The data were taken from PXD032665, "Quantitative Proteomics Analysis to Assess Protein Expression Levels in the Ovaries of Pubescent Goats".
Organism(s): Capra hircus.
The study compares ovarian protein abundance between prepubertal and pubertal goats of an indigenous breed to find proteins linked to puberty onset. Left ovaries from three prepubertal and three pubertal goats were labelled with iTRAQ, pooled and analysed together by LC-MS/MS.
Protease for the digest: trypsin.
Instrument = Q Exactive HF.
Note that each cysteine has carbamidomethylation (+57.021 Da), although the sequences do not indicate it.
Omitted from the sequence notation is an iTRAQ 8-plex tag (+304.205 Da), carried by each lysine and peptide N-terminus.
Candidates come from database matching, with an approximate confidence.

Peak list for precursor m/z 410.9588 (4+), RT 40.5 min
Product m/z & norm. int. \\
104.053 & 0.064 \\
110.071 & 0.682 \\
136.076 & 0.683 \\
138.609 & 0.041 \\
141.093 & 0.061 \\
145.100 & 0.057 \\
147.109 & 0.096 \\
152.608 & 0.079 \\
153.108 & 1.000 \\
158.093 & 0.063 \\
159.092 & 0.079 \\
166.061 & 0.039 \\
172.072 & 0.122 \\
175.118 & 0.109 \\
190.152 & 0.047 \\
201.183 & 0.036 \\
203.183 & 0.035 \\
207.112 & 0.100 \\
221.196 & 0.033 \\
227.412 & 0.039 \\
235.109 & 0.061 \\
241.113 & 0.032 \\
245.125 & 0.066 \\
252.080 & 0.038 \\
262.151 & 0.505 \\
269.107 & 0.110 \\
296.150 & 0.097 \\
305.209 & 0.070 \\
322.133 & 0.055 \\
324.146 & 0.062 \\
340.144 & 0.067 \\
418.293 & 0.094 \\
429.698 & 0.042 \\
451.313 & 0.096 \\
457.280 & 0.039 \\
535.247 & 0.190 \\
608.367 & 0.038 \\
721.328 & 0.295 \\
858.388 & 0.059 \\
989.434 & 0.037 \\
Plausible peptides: {"IYAMHWGTDSR": "99%"}
Mods: only the fixed ones; Molecular formula: C66[13C]7H109N20[15N]O20S; Theoretical neutral mass: 1639.8084 Da; Explained intensity: 63%; Neutral mass: 1639.806 Da
Annotation:
175.118	y1
262.151	y2
535.247	y5
721.328	y6
858.388	y7
429.698	y7(2+)
989.434	y8
418.293	b1
158.093	y1-17
245.125	y2-17
207.112	internal-YA-28
235.109	internal-YA
241.113	internal-MH-28
269.107	internal-MH
296.150	internal-HW-28
324.146	internal-HW
340.144	internal-AMH
104.053	imm. M
110.071	imm. H
136.076	imm. Y
159.092	imm. W